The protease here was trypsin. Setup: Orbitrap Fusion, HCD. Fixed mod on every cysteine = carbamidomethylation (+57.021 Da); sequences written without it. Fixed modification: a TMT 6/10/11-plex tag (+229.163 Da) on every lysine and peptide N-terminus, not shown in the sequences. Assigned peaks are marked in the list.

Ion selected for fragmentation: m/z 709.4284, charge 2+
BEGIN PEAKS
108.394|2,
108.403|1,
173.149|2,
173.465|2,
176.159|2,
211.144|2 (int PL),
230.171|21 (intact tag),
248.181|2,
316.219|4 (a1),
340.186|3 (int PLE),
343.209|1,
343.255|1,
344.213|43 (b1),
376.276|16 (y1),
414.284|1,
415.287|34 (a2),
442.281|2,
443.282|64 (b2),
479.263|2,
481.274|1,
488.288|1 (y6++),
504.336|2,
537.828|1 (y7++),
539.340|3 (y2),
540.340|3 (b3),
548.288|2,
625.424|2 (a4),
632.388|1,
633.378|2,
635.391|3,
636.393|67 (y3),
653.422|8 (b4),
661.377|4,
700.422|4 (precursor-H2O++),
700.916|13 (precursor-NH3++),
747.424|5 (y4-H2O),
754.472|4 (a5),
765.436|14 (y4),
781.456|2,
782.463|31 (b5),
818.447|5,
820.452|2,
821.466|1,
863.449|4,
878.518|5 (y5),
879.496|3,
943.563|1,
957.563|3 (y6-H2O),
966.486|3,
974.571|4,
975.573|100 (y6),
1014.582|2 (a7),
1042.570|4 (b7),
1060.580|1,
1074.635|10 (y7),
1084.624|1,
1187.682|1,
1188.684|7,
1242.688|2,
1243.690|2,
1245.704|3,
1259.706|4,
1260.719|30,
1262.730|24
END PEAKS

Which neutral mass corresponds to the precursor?
The expression (m/z − 1.00728) × 2 evaluates to 1416.842 Da.

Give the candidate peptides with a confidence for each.
NVPLEPYK, firm